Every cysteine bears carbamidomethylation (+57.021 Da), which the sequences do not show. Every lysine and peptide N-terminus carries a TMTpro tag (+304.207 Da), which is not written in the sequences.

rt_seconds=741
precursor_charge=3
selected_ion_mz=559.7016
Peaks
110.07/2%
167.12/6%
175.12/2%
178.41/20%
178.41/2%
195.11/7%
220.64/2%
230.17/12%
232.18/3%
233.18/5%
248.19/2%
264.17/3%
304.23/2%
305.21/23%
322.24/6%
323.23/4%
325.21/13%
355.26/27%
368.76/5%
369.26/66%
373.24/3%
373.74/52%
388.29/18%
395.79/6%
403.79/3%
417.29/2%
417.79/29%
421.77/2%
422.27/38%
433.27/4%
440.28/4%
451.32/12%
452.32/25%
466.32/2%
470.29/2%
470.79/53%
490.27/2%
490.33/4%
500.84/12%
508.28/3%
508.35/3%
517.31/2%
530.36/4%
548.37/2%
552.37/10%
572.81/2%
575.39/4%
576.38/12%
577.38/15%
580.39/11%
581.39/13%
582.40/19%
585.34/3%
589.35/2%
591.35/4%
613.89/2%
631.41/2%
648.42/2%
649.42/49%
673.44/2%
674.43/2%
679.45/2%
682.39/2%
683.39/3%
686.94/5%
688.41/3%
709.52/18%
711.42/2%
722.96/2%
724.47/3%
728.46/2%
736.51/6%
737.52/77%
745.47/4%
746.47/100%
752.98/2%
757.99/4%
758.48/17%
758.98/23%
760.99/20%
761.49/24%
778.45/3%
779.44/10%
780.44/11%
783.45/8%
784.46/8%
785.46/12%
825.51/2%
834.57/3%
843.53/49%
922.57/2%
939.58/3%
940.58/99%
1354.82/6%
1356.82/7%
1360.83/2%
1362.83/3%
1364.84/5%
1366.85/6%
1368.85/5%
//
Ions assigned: 451.32 y1 | 552.37 y2 | 649.42 y3 | 325.21 y3 2+ | 746.47 y4 | 373.74 y4 2+ | 843.53 y5 | 422.27 y5 2+ | 940.58 y6 | 470.79 y6 2+ | 737.52 b1 | 369.26 b1 2+ | 834.57 b2 | 417.79 b2 2+ | 466.32 b3 2+ | 613.89 b6 2+ | 631.41 y3-H2O | 728.46 y4-H2O | 825.51 y5-H2O | 922.57 y6-H2O | 709.52 a1 | 167.12 int(PP-CO) | 195.11 int(PP) | 490.27 int(PPPPT) | 305.21 tag ion
Possible peptides: {"KPPPPTK": "99%"}
Mods: only the fixed ones
Molecular formula: C60[13C]21H136N12[15N]6O18
Precursor error: +1.4 ppm
Bond coverage: 6 of 6
Protein match: Protein PRRC2A (PRRC2A, P48634)
Position in protein: 954-960
Stretches of unproven order: none

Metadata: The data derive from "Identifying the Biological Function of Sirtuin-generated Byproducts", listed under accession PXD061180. The sample material stems from Homo sapiens. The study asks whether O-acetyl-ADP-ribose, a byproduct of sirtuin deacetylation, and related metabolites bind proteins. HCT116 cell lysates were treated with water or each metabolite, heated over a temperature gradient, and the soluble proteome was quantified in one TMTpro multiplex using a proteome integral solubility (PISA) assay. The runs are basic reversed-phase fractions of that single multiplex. The sample: strain: HCT116; material: cell lysate; extract: soluble fraction after 48-58 °C heat gradient; multiplexed treatments: water control, O-acetyl-ADP-ribose, ADP-ribose, nicotinamide, NAD, AMP (1 mM each). Proteolysis: trypsin. The peptide ions were fragmented by HCD; the mass spectrometer was Orbitrap Fusion Lumos.